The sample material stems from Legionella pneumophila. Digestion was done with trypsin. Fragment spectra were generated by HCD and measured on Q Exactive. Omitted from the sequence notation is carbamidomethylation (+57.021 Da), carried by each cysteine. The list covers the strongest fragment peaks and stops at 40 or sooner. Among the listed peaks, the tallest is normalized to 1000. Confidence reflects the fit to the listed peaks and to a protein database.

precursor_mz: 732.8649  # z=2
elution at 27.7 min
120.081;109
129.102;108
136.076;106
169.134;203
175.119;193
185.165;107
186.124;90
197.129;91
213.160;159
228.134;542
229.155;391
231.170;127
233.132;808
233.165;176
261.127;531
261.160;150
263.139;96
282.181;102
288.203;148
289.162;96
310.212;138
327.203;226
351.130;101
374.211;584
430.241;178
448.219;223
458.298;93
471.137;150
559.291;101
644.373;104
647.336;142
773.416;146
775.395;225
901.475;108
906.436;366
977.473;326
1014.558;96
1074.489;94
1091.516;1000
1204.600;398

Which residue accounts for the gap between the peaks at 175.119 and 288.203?
The spacing comes out at 113.084. That corresponds to leucine or isoleucine (L/I), residue mass 113.084.

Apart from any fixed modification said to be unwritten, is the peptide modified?
Yes. Modification(s): oxidation on M1.

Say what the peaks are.
| m/z | ion |
|---|---|
| 175.119 | y1 |
| 288.203 | y2 |
| 647.336 | y5 |
| 775.395 | y6 |
| 906.436 | y7 |
| 977.473 | y8 |
| 1091.516 | y9 |
| 1204.600 | y10 |
| 261.127 | b2 |
| 374.211 | b3 |
| 559.291 | b5 |
| 1074.489 | y9-NH3 |
| 197.129 | b2-CH4SO |
| 310.212 | b3-CH4SO |
| 233.132 | a2 |
| 228.134 | int. IN |

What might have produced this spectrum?
M[Oxidation]LINAMQTEEIR (near certain)

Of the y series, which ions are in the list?
y1, y2, y5, y6, y7, y8, y9 and y10.

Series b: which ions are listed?
b2, b3 and b5.

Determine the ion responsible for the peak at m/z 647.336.
For m/z 647.336, the assignment is y5: the last 5 residues (TEEIR), charge 1+.

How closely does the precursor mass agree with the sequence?
Expected m/z 732.8629; deviation +2.7 ppm.